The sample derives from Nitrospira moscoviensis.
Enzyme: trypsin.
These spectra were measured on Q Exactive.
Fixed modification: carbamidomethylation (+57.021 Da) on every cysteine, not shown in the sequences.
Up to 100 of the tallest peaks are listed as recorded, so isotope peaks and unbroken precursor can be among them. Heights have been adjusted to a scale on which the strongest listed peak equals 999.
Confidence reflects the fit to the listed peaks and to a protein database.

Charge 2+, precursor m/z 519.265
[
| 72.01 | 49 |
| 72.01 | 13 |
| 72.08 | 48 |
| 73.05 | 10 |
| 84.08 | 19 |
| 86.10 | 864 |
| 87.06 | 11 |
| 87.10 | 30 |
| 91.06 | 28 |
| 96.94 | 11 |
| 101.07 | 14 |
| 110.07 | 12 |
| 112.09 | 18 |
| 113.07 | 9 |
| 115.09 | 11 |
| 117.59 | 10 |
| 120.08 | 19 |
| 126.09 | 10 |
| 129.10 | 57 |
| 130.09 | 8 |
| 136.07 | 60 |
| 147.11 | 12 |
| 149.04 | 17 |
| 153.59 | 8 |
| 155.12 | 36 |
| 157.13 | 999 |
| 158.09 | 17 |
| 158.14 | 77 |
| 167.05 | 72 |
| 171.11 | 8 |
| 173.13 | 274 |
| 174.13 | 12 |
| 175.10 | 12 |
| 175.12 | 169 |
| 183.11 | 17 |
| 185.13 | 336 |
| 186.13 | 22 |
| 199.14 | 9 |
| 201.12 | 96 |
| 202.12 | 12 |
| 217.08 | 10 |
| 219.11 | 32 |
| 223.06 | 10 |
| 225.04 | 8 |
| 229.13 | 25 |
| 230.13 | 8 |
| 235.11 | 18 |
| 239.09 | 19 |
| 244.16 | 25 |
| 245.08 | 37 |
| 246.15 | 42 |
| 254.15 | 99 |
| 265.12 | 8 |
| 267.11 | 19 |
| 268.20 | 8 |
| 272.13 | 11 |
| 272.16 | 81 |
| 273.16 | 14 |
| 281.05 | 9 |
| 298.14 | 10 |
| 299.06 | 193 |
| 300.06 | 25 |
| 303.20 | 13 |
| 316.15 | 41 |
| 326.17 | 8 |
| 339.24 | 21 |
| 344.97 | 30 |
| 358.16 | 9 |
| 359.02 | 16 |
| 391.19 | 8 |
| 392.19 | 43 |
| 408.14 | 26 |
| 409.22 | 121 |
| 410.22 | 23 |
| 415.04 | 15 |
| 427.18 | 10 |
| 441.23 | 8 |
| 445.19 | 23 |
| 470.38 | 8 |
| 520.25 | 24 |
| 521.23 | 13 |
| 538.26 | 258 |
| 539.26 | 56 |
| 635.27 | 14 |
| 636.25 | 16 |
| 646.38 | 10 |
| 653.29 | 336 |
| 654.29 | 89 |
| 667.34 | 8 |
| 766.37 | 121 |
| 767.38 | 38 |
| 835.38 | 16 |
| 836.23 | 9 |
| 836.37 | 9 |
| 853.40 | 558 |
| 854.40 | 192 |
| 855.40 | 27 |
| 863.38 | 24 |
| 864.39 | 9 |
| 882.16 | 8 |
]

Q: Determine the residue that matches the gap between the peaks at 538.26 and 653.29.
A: A difference of 115.03 is observed; it matches aspartate (D), residue mass 115.03.

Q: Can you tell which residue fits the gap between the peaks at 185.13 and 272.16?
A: Subtraction gives 87.03, which matches the residue mass of serine (S) (87.03).

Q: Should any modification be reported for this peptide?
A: None.

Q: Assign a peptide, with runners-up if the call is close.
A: ALSLDEYAR - 99%

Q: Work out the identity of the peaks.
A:
86.10	imm L/I
87.10	imm L/I isotope
112.09	imm R-NH3
136.07	imm Y
157.13	a2
158.09	y1-NH3
158.14	a2 isotope
173.13	int(LS-CO)
174.13	int(LS-CO) isotope
175.12	y1
183.11	int(LS-H2O)
185.13	b2
186.13	b2 isotope
201.12	int(LS)
202.12	int(LS) isotope
217.08	int(DE-CO)
229.13	y2-NH3
235.11	int(YA)
244.16	a3
245.08	int(DE)
246.15	y2
254.15	b3-H2O
272.16	b3
273.16	b3 isotope
298.14	int(SLD-H2O)
316.15	int(SLD)
358.16	int(LDE)
392.19	y3-NH3
408.14	int(DEY)
409.22	y3
410.22	y3 isotope
445.19	int(SLDE)
520.25	y4-H2O
521.23	y4-NH3
538.26	y4
539.26	y4 isotope
635.27	y5-H2O
636.25	y5-NH3
653.29	y5
654.29	y5 isotope
766.37	y6
767.38	y6 isotope
836.37	y7-NH3
853.40	y7
854.40	y7 isotope
855.40	y7 2nd isotope